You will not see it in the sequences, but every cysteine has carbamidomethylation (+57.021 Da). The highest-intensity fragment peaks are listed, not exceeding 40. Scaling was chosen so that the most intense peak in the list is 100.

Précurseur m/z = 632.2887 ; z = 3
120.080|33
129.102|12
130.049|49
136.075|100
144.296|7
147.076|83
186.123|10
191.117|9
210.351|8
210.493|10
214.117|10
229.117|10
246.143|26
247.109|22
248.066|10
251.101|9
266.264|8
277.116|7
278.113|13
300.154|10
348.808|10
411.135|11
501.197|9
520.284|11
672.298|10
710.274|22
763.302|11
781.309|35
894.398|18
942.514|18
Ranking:
* CSYLADAIIDSYYNVQ	fairly confident, 90%
Modifications: only the fixed ones | Share of listed intensity explained: 71% | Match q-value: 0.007 | Neutral mass: 1893.844 Da | Order taken from the database: C1-S2, L4-D6, I9-N14
Assignments: 147.08 y1 | 246.14 y2 | 248.07 b2 | 411.14 b3 | 710.27 b6 | 781.31 b7 | 894.40 b8 | 130.05 y1-NH3 | 229.12 y2-NH3 | 763.30 b7-H2O | 186.12 internal NV-CO | 214.12 internal NV | 251.10 internal SY | 278.11 internal YN | 300.15 internal LAD | 136.08 immonium Y

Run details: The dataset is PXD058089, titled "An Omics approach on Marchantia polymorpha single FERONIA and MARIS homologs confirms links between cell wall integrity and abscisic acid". Sample source (organism): Marchantia polymorpha. Sample details: run type: fraction series; material: thallus with rhizoids; pooled conditions: Tak-1, Tak-2, Mpfer-1, Mpmri-1; extract: strong cation exchange fractionation; fraction: SCX fraction 5. Protein cleavage by trypsin. The spectra come from Q Exactive Plus, and fragmentation was by HCD.